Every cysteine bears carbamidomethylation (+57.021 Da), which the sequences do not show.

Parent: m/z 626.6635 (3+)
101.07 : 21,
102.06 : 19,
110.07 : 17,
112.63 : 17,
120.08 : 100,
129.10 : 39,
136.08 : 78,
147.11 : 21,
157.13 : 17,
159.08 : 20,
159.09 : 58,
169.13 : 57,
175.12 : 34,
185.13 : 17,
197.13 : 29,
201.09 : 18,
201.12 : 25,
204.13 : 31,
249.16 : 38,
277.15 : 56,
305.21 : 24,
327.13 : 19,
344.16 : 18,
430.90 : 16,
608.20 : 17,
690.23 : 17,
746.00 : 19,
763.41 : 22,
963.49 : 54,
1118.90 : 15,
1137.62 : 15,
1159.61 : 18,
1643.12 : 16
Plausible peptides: {"YLVTGGQPVEAFEQAIR": "90%"}
PTMs: none | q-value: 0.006 | Species: Cupriavidus necator | Observed mass: 1876.969 Da | Stretches of unproven order: Y1-L2, V3-Q7, P8-V9, E10-A11, F12-I16
Peak labels:
101.07 : 21 Imm-Q,
102.06 : 19 Imm-E,
110.07 : 17 ?,
112.63 : 17 ?,
120.08 : 100 Imm-F,
129.10 : 39 ?,
136.08 : 78 Imm-Y,
147.11 : 21 ?,
157.13 : 17 internal-AI-CO,
159.08 : 20 internal-TG,
159.09 : 58 ?,
169.13 : 57 internal-PV-CO,
175.12 : 34 y1+,
185.13 : 17 internal-AI,
197.13 : 29 internal-PV,
201.09 : 18 internal-EA,
201.12 : 25 internal-VT,
204.13 : 31 ?,
249.16 : 38 a2+,
277.15 : 56 b2+,
305.21 : 24 ?,
327.13 : 19 ?,
344.16 : 18 internal-TGGQ,
430.90 : 16 ?,
608.20 : 17 ?,
690.23 : 17 ?,
746.00 : 19 ?,
763.41 : 22 y6+,
963.49 : 54 y8+,
1118.90 : 15 ?,
1137.62 : 15 ?,
1159.61 : 18 y10+,
1643.12 : 16 ?

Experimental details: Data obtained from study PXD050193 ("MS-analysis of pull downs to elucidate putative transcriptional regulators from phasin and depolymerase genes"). Taxon: Cupriavidus necator H16. The sample: strain: Re2058/pCB113 (derived from H16); material: promoter pull-down eluate from crude protein extract; medium: mineral salts medium with canola oil and urea; treatment: promoter DNA pull-down. Peptides were produced with trypsin as the protease. Acquisition was done on Q Exactive HF. The software merged each recognised isotope cluster into one peak at charge 1.